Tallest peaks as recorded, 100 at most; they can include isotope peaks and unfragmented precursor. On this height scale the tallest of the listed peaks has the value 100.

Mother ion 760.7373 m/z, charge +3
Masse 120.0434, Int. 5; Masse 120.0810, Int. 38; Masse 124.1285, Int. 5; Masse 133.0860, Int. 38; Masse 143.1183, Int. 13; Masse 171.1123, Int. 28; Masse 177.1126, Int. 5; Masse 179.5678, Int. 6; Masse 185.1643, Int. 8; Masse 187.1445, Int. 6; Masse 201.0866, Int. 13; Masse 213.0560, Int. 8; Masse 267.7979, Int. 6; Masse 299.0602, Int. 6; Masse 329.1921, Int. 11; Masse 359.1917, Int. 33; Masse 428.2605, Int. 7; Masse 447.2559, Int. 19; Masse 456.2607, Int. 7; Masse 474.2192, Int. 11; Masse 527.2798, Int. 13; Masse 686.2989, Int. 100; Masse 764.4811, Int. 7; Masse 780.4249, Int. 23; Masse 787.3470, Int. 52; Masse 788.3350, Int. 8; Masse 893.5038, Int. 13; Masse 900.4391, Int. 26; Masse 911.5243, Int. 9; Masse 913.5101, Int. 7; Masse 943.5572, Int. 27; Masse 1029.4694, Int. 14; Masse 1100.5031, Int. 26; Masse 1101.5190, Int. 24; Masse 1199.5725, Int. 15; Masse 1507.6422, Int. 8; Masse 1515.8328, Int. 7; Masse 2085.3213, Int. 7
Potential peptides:
1. VAPGSTIALGTLVAEITPDDPS(+27.99)K, probability 0.40
2. anything else, probability 0.60
Measured neutral mass: 2279.190 Da
Explained peaks:
  143.1183 a2
  171.1123 b2
  201.0866 internal AE
  359.1917 y3
  474.2192 y4
  527.2798 internal PGSTIA
  686.2989 y6
  787.3470 y7
  900.4391 y8
  1029.4694 y9
  1100.5031 y10
  1199.5725 y11

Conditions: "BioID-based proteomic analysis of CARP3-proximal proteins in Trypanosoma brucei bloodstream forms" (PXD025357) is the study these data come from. Origin (species): Trypanosoma brucei. Sample conditions: material: cells; time: bloodstream form. The protease used was trypsin. Instrument for these spectra: Q Exactive. Processing: isotope clusters collapsed and converted to charge 1; other peaks left as measured.